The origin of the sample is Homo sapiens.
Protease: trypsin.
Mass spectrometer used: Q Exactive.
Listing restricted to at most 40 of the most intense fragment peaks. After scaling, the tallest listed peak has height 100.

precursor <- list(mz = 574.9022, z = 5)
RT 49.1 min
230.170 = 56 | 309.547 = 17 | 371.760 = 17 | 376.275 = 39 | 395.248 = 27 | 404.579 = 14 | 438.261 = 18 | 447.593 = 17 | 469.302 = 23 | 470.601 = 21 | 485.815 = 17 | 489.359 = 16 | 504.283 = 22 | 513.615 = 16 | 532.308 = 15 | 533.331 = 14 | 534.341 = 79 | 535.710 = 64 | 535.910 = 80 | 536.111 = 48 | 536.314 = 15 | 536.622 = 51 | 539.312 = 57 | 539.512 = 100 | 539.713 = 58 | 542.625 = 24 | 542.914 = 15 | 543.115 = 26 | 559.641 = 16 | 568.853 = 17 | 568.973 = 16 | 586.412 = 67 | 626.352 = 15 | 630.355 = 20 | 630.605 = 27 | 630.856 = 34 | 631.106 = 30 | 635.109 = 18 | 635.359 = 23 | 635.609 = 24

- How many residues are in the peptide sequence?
  Residue count: 17.

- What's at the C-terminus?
  K = lysine.

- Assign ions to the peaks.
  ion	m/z
y7++	534.341
y3	586.412
intact tag	230.170
y1	376.275
b4-NH3++	469.302
b7+++	447.593
y8-H3PO4++	568.853
y4++	371.760
y6++	485.815
y2	489.359
b5-NH3++	533.331
b6+++	404.579

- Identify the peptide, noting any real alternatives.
  (tmt)-RPNK(tmt)QEES(ph)ES(ph)PVERPLK(tmt)
How sure: very strong
Next best: none found

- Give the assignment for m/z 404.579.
  m/z 404.579, ion b6+++, the first 6 residues (RPNKQE), charge 3+.

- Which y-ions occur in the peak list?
  y1, y2, y3, y4, y6 and y7.